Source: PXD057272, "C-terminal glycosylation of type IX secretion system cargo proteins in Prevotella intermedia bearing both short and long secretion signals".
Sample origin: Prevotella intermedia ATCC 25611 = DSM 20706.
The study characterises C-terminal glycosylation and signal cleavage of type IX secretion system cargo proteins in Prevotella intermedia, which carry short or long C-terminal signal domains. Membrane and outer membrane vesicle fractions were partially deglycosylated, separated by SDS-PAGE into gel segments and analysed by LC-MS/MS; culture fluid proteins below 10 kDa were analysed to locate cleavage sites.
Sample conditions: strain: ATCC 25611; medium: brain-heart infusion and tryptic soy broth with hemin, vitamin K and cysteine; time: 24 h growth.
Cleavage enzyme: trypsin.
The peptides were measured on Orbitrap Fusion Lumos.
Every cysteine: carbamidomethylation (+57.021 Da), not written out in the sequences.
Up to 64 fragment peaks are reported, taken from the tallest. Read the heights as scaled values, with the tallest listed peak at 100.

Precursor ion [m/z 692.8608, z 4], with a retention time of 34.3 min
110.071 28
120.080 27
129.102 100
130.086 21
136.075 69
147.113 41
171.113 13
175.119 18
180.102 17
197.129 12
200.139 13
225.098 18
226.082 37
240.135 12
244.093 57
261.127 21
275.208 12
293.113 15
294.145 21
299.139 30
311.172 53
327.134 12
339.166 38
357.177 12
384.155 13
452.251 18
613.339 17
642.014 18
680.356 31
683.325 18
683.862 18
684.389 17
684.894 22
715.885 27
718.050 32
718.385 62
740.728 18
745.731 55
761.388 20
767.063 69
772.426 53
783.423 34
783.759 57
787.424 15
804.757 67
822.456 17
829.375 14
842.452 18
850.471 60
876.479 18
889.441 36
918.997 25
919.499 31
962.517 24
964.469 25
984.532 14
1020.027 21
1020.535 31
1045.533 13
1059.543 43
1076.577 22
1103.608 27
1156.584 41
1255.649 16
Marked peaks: {"110.071": "immonium H", "129.102": "y1-18", "130.086": "y1-17", "147.113": "y1", "225.098": "int SH", "226.082": "b2-18", "244.093": "b2", "261.127": "int LM[+15.9949]", "275.208": "y2", "339.166": "b3-18", "357.177": "b3", "452.251": "b4-18", "642.014": "y17^3", "680.356": "y18^3", "715.885": "y12^2", "718.050": "y19^3", "718.385": "y19^3 iso1", "767.063": "y20^3", "772.426": "y13^2", "804.757": "y21^3", "842.452": "y22^3", "850.471": "y15^2", "918.997": "y16^2", "919.499": "y16^2 iso1", "962.517": "y17^2", "1020.027": "y18^2", "1020.535": "y18^2 iso1", "1059.543": "b19-18^2", "1076.577": "y19^2"}
Best candidate: ENILM[+15.9949]LDSHGVITTDRPNLTEQKK, 99%
Chemical formula: C117H198N34O41S; Monoisotopic mass: 2767.4174 Da; Precursor mass error: -1.2 ppm; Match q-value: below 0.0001; Order not fixed by the main ion series: E1-N2, G10-V11, T13-Q22